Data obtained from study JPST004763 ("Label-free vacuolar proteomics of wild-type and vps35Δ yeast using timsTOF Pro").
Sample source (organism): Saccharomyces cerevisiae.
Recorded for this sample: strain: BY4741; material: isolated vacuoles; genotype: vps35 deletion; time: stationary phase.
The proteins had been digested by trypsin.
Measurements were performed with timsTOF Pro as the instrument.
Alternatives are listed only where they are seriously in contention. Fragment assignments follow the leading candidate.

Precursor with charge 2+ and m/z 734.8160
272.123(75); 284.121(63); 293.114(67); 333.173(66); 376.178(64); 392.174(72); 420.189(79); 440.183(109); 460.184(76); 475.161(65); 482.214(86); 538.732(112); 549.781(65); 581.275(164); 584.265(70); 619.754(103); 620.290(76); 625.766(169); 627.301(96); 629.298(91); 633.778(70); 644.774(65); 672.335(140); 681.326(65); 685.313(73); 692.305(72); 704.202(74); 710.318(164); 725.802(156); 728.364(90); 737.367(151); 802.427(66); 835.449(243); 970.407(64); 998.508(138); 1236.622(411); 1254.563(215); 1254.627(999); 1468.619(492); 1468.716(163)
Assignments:
482.214 → y4
581.275 → y5 +V
710.318 → y6 +E
272.123 → b3 +EAA
692.305 → y6-18
625.766 → y12-18^2
440.183 → b5-18
725.802 → p-18^2
Best hit: EAAGEDSVEVMM[+15.9949]GK
Estimated confidence: possible
Could also be: EAAGEDSVEVM[+15.9949]MGK, possible
The site of the modification is ambiguous.
From protein: Serine/threonine-protein kinase TOR2 (TOR2, P32600)
Protein positions: 1422-1435